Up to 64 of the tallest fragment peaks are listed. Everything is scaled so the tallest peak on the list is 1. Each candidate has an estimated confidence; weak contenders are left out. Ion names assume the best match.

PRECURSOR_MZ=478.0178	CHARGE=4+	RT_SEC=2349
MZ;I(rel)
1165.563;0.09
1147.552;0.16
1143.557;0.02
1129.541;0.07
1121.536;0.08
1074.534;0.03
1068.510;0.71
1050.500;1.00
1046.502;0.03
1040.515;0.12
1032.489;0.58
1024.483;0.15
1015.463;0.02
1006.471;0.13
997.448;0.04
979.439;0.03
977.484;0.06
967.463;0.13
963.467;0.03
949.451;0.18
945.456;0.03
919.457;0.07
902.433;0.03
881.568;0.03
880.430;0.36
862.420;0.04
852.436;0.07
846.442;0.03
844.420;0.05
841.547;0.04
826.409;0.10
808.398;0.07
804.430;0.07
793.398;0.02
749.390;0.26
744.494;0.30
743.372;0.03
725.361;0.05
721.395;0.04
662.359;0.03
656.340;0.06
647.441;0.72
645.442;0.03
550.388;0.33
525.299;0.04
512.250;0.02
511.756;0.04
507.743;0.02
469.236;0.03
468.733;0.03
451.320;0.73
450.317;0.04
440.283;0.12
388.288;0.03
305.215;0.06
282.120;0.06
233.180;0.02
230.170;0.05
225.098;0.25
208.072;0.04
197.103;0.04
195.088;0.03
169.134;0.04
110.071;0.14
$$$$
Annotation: 451.320 = y1; 550.388 = y2; 647.441 = y3; 744.494 = y4; 841.547 = y5; 749.390 = b4; 880.430 = b5; 967.463 = b6; 1068.510 = b7; 1165.563 = b8; 862.420 = b5-H2O; 949.451 = b6-H2O; 1050.500 = b7-H2O; 1147.552 = b8-H2O; 721.395 = a4; 852.436 = a5; 1040.515 = a7; 195.088 = int(HG); 110.071 = H immonium; 305.215 = whole tag
Assignment: (+304.21)-SHGYMSTPPPVK(+304.21)
Conf.: 0.99
Chemical formula: C74[13C]14H139N17[15N]4O23S; Monoisotopic mass: 1908.0424 Da; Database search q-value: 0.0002; From protein: Protein FAM210A (Fam210a, Q5XIJ4); Location: 219-230; Observed mass: 1908.042 Da

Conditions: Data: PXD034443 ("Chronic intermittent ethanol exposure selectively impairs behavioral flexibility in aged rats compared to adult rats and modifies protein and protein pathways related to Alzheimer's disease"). Organism: Rattus norvegicus. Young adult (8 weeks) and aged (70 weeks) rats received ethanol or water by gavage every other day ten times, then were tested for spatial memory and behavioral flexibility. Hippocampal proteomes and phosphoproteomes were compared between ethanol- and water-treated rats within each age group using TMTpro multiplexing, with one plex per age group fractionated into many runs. The digest was prepared with trypsin. Measured on Q Exactive HF.